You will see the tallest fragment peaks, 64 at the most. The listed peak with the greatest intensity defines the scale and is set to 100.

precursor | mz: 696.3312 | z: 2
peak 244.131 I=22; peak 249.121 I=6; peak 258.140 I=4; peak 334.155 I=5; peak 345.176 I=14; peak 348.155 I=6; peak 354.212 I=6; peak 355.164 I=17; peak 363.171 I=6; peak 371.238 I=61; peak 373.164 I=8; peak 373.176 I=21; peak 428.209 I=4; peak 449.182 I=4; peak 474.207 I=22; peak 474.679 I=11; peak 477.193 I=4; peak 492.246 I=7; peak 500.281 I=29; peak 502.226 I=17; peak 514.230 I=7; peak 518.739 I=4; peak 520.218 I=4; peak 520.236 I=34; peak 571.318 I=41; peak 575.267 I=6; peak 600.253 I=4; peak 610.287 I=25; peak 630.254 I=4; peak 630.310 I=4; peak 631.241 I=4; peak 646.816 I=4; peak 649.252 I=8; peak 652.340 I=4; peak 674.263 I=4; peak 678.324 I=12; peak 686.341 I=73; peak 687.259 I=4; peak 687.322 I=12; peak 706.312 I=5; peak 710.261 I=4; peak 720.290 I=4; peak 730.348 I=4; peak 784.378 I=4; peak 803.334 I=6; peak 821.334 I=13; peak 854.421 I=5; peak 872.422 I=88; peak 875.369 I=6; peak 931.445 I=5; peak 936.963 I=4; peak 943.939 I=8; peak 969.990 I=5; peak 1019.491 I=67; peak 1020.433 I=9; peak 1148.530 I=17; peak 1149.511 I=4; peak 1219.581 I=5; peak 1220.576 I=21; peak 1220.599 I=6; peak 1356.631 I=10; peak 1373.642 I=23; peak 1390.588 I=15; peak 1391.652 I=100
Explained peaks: 244.131 [b3]; 334.155 [int FW]; 345.176 [a4]; 348.155 [int AEF]; 354.212 [y3-NH3]; 355.164 [b4-H2O]; 371.238 [y3]; 373.176 [b4]; 449.182 [int FWD]; 492.246 [a5]; 500.281 [y4]; 502.226 [b5-H2O]; 520.218 [int FWDA]; 520.236 [b5]; 571.318 [y5]; 610.287 [y10^2+]; 678.324 [a6]; 686.341 [y6]; 687.322 [prec-H2O^2+]; 706.312 [b6]; 803.334 [b7-H2O]; 821.334 [b7]; 854.421 [y7-H2O]; 872.422 [y7]; 1019.491 [y8]; 1148.530 [y9]; 1219.581 [y10]; 1391.652 [prec]
Assignment: TAAEFWDAEPVR
Reliability: 0.99
PTMs: none; Chemical formula: C63H90N16O20; Theoretical neutral mass: 1390.6517 Da; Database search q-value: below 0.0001; From protein: chitinase (Amuc_2164, B2UPU3); Protein positions: 1206-1217; Species: Akkermansia muciniphila

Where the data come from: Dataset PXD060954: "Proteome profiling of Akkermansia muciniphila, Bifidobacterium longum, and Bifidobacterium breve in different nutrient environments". Source organism: Akkermansia muciniphila ATCC BAA-835. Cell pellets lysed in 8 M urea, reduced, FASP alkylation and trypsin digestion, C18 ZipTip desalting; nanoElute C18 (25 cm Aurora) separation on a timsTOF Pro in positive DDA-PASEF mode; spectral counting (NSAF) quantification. Conditions of this sample: strain: ATCC BAA-835; treatment: monoculture; medium: BHI base medium; material: cell pellet; time: 24 h. The peptides come from proteins digested with trypsin. Acquired on timsTOF Pro.